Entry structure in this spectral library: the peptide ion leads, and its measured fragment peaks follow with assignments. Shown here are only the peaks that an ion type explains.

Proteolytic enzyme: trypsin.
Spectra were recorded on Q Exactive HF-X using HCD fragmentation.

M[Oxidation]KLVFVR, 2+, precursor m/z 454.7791
104.055:63% = imm(M)
120.083:35% = imm(F)
175.121:39% = y1
212.142:32% = b2-CH4SO
276.138:23% = b2
389.230:15% = b3
421.262:27% = y3
422.780:24% = precursor-CH4SO++
520.332:68% = y4
633.416:100% = y5
761.510:14% = y6
Confidence: almost certain, 99%

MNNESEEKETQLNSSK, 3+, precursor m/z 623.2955
104.055:100% = imm(M)
129.104:76% = y1-H2O
130.088:17% = y1-NH3
147.115:42% = y1
229.068:17% = b2-NH3
246.095:32% = b2
321.181:18% = y3
548.312:24% = y5
690.348:58% = y12++
777.418:19% = y7
811.890:61% = y14++
860.406:23% = y15-NH3++
868.917:75% = y15++
906.463:19% = y8
Confidence: highly likely, 90%